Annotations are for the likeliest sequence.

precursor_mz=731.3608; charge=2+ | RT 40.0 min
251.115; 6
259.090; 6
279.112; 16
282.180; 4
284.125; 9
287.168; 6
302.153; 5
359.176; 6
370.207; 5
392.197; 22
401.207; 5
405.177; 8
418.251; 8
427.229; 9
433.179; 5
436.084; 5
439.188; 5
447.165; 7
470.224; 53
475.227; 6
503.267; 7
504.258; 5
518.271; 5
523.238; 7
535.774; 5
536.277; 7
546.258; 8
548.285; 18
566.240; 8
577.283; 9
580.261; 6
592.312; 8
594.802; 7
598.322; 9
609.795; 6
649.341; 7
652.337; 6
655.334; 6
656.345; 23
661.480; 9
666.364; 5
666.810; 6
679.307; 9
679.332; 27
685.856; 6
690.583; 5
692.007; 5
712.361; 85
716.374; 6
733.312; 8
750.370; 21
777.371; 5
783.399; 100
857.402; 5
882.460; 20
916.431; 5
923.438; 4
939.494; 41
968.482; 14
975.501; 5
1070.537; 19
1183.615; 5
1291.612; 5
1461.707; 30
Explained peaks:
y5+	470.224
y6+	598.322
y7+	655.334
y8+	712.361
y9+	783.399
y10+	882.460
y11+	939.494
y12+	1070.537
y12++	535.774
y13+	1183.615
y13++	592.312
b2+	279.112
b3+	392.197
b4+	523.238
b5+	580.261
b6+	679.332
b7+	750.370
b11-H2O++	536.277
int LMG	302.153
int MGVA	359.176
Peptide candidates: {"MFLMGVAGGKPPAGE": "very high"}
Molecular formula: C65H104N16O18S2
Calculated monoisotopic mass: 1460.7156 Da
Cleavages seen: 9 of 14
Protein: Fumarylacetoacetate (FAA) hydrolase family protein (CCNA_01486, A0A0H3C821)
Taxon: Caulobacter vibrioides
Observed mass: 1460.707 Da
Peptide ends: one end was not made by the enzyme

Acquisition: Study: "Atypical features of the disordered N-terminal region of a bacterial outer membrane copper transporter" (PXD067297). This sample is of Caulobacter vibrioides NA1000 origin. Sample details: strain: NA1000; medium: PYE. Digestion of the proteins employed trypsin. The instrument in this experiment was timsTOF Pro.